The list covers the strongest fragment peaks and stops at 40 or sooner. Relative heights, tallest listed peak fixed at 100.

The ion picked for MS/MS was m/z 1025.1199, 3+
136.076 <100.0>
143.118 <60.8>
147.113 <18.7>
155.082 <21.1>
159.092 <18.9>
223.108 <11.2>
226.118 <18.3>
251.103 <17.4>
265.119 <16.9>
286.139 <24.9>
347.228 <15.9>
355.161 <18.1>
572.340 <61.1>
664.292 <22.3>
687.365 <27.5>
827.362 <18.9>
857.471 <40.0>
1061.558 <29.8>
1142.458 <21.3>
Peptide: [+57.0215]-LDSYQYGEEVMYSC[+57.0215]TEGFGIDGPASIK - 40%
Peaks accounted for:
136.076 imm. Y
143.118 a1
147.113 y1
155.082 internal-GP
223.108 internal-SY-CO
226.118 internal-GPA
251.103 internal-SY
286.139 b2
347.228 y3
355.161 b3-H2O
572.340 y6
664.292 b5
687.365 y7
827.362 b6
857.471 y9
1061.558 y11
1142.458 b9

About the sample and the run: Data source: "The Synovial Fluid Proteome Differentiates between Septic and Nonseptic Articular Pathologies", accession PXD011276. The origin of the sample is Equus caballus. The study profiles the equine synovial fluid proteome to find protein markers that separate septic from non-septic joint disease, and osteoarthritis from osteochondrosis. Synovial fluid from clinically diagnosed horses and from healthy abattoir joints was compared by label-free quantitative proteomics. The runs here cover the healthy, osteoarthritis and osteochondrosis groups. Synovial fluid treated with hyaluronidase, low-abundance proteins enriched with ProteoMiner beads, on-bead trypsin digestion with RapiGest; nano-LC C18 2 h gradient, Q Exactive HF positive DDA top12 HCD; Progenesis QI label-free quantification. Conditions of this sample: material: synovial fluid; health: healthy; collection: post mortem, abattoir; extract: ProteoMiner low-abundance protein enrichment, on-bead tryptic digest. The digestion used trypsin.